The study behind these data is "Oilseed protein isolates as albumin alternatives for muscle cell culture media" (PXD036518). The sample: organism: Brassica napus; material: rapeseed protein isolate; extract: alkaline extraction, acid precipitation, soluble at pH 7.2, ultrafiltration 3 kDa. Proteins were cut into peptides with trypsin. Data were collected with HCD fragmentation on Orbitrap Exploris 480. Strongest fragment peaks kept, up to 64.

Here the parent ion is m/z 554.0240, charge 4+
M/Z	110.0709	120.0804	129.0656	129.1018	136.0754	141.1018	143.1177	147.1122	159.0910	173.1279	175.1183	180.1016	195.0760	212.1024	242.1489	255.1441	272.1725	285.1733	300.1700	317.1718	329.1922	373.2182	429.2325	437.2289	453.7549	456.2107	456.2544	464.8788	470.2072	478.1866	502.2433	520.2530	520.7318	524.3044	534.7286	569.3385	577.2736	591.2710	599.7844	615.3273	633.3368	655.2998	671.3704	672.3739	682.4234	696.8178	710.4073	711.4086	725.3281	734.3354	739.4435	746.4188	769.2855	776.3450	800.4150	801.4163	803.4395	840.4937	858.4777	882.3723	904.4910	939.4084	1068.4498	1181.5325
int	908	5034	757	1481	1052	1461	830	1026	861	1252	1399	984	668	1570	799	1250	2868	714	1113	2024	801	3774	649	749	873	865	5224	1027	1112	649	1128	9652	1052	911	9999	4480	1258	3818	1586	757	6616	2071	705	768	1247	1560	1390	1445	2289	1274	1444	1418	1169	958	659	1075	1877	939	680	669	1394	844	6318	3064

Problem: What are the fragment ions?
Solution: y1 +R = 175.1183 | y2 +P = 272.1725 | y3 +T = 373.2182 | y4 +M(+15.99) = 520.2530 | y5 +L = 633.3368 | y5++ = 317.1718 | y6 +L = 746.4188 | y7 +G = 803.4395 | y8 +T = 904.4910 | b2 +LW = 300.1700 | b3 +H = 437.2289 | b6 +SHD = 776.3450 | b7 +Y = 939.4084 | b7++ = 470.2072 | b8 +E = 1068.4498 | b8++ = 534.7286 | b9 +I = 1181.5325 | b9++ = 591.2710 | b10++ +Q = 655.2998 | b12++ +TG = 734.3354 | y2-NH3 = 255.1441 | y4-CH4SO = 456.2544 | y4-H2O = 502.2433 | y5-CH4SO = 569.3385 | y5-H2O = 615.3273 | y5-CH4SO++ = 285.1733 | y6-CH4SO = 682.4234 | y7-CH4SO = 739.4435 | y8-CH4SO = 840.4937 | b11-H2O++ = 696.8178 | b12-H2O++ = 725.3281 | internal IQ = 242.1489 | Imm-H = 110.0709 | Imm-Y = 136.0754 | Imm-W = 159.0910

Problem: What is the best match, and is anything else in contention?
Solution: LWHSHDYEIQTGLLM(+15.99)TPR 99%

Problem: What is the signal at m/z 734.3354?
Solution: The identity of the m/z 734.3354 peak is b12++: the first 12 residues (LWHSHDYEIQTG), charge 2+.

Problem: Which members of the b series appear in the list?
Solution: b2, b3, b6, b7, b8, b9, b10 and b12.

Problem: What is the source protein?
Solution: BnaCnng34690D protein (BnaCnng34690D, A0A078J7H4, Brassica napus), residues 116 to 133; number of other genes with the same peptide: 1.

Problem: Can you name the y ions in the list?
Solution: y1, y2, y3, y4, y5, y6, y7 and y8.